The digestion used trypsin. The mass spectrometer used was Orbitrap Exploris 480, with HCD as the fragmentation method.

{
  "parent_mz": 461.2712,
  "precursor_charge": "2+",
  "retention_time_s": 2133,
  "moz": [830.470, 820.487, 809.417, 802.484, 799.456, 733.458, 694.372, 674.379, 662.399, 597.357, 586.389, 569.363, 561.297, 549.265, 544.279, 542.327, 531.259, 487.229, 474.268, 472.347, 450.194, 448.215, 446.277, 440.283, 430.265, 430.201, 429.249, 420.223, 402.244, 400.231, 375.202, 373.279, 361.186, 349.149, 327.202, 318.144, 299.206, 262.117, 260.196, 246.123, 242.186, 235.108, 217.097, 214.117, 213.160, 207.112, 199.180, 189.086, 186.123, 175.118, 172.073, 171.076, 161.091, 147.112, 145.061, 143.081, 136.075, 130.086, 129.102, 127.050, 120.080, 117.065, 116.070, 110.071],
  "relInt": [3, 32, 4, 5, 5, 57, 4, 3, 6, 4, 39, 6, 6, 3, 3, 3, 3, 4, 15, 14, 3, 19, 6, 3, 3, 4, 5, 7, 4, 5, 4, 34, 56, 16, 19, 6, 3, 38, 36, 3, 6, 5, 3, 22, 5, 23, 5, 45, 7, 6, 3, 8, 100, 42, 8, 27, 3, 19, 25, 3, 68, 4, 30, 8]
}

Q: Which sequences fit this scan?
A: TSFNVILK
Chance of being right: 99%

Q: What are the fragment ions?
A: 147.112 y1 | 260.196 y2 | 373.279 y3 | 472.347 y4 | 586.389 y5 | 733.458 y6 | 820.487 y7 | 189.086 b2 | 450.194 b4 | 549.265 b5 | 129.102 y1-H2O | 130.086 y1-NH3 | 242.186 y2-H2O | 569.363 y5-NH3 | 802.484 y7-H2O | 171.076 b2-H2O | 318.144 b3-H2O | 531.259 b5-H2O | 161.091 a2 | 186.123 NV-CO internal | 207.112 SF-CO internal | 213.160 VI internal | 214.117 NV internal | 217.097 SF-H2O internal | 235.108 SF internal | 262.117 FN internal | 327.202 NVI internal | 349.149 SFN internal | 361.186 FNV internal | 440.283 NVIL internal | 448.215 SFNV internal | 474.268 FNVI internal | 120.080 immonium F

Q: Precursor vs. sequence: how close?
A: Using the theoretical m/z of 461.2738, one obtains an error of -5.7 ppm.

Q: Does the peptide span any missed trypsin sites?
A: No missed cleavages.

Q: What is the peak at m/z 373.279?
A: m/z 373.279 is labelled y3, which refers to the last 3 residues (ILK), charge 1+.